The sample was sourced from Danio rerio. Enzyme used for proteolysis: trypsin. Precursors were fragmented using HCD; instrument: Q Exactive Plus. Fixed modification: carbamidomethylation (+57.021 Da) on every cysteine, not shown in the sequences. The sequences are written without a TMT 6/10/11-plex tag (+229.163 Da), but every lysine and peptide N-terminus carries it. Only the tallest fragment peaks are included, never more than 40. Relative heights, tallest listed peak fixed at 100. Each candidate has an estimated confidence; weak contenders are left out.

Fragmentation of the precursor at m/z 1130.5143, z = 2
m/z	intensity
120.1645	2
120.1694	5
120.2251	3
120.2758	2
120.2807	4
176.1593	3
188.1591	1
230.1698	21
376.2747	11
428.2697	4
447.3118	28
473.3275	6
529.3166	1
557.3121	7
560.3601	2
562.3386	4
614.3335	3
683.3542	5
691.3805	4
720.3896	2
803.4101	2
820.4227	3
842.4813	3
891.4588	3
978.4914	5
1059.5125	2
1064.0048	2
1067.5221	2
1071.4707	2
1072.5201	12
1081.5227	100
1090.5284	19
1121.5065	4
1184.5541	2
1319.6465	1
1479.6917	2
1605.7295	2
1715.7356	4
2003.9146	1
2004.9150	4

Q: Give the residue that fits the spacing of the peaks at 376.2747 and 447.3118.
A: The step is 71.0371; alanine (A) has residue mass 71.0371 and matches it.

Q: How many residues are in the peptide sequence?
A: It contains 16 residues.

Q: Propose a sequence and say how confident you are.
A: PTEGS(+79.97)CNNLSAEEDAK
How sure: high, 99%

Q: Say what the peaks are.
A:
230.1698: tag ion
376.2747: y1
428.2697: b2
447.3118: y2
529.3166: a3
557.3121: b3
562.3386: y3
614.3335: b4
683.3542: b5-H3PO4
691.3805: y4
820.4227: y5
891.4588: y6
978.4914: y7
1071.4707: b8-H3PO4
1081.5227: p-H3PO4²⁺
1121.5065: p-H2O²⁺
1184.5541: b9-H3PO4
1479.6917: y11
1605.7295: y13-H3PO4
1715.7356: b14-H3PO4

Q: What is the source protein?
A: Solute carrier family 26 member 2 (slc26a2, E7F9I7), residues 2 to 17.